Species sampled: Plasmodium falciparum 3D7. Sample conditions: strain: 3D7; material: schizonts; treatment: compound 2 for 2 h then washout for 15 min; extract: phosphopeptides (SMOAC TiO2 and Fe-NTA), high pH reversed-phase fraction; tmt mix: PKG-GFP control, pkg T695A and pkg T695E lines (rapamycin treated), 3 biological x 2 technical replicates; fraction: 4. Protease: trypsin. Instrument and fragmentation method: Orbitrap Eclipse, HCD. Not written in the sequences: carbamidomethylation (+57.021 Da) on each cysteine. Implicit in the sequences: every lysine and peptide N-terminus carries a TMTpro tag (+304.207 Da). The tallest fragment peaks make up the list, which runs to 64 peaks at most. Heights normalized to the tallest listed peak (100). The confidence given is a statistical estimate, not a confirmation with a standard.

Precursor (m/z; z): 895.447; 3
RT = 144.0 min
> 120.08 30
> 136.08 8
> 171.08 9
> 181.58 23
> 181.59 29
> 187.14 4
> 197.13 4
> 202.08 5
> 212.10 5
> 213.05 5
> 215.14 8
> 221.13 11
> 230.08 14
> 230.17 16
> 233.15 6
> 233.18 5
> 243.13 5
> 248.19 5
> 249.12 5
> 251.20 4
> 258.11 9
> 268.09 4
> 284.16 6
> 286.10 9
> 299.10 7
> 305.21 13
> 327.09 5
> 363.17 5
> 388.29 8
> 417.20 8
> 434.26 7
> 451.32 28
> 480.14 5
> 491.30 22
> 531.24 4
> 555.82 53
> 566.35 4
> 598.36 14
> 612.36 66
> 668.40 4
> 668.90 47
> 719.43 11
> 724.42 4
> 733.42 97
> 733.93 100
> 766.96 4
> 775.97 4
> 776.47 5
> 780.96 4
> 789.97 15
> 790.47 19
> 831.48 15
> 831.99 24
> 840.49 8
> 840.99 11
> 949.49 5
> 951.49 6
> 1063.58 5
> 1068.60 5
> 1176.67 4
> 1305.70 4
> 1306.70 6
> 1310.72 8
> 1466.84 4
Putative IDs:
* EKDEIIEITFNDNDS[Phospho]TI - toss-up
* EKDEIIEIT[Phospho]FNDNDSTI - long shot
* EKDEIIEITFNDNDST[Phospho]I - long shot
Protein: Reticulocyte-binding protein homolog 2a (RH2a, Q8IDX6) | Location: 3114-3130 | Observed mass: 2683.319 Da
Peak identities for the leading candidate:
120.08: immonium F
202.08: int ND-CO
215.14: y2-H2O
221.13: int TF-CO
230.08: int ND
233.15: y2
243.13: int EI
249.12: int TF
305.21: cleaved tag
363.17: int TFN
417.20: y4-H3PO4
434.26: b1
491.30: b3^2+
531.24: y5-H3PO4
555.82: b4^2+
612.36: b5^2+
668.90: b6^2+
724.42: b7-H2O^2+
733.42: b7^2+
733.93: b7^2+ isotope
780.96: b8-H2O^2+
789.97: b8^2+
790.47: int KDEI
831.48: b9-H2O^2+
831.99: b9-H2O^2+ isotope
840.49: b9^2+
840.99: b9^2+ isotope